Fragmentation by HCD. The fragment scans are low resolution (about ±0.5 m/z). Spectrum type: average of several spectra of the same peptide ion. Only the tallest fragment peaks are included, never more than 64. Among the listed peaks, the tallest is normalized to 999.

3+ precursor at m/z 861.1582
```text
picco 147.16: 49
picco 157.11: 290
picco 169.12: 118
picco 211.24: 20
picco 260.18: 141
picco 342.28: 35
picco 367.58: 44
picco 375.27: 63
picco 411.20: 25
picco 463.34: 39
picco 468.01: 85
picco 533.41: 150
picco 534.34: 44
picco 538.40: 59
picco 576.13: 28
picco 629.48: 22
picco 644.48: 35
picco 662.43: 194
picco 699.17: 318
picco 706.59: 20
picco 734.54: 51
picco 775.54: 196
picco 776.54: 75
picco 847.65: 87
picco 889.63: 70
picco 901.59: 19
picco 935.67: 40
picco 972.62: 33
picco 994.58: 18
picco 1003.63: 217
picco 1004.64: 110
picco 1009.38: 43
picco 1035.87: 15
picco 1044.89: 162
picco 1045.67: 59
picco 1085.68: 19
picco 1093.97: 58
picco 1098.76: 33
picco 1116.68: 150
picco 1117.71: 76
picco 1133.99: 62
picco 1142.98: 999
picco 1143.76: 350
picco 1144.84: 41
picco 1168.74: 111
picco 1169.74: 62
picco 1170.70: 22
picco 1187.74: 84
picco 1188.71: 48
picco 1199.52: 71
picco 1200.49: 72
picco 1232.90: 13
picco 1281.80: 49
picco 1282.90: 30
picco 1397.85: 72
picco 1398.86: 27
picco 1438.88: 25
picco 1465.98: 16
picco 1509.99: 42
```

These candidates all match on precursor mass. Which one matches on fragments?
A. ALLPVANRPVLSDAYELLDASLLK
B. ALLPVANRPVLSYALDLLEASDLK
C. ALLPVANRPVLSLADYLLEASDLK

Answer: B
b and y ion matches: 9 for A, 17 for B and 13 for C.

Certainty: 99%
Annotation:
- y1, 147.16
- a2, 157.11
- y2, 260.18
- y3, 375.27
- y5, 533.41
- y5 isotope, 534.34
- y6-H2O, 644.48
- y6, 662.43
- y7, 775.54
- y7 isotope, 776.54
- b16++, 847.65
- y9, 1003.63
- y9 isotope, 1004.64
- y18++, 1009.38
- y19++, 1044.89
- y10-H2O, 1098.76
- y10, 1116.68
- y10 isotope, 1117.71
- y21++, 1142.98
- b11, 1144.84
- y11, 1187.74
- y11 isotope, 1188.71
- y22++, 1199.52
- b14, 1465.98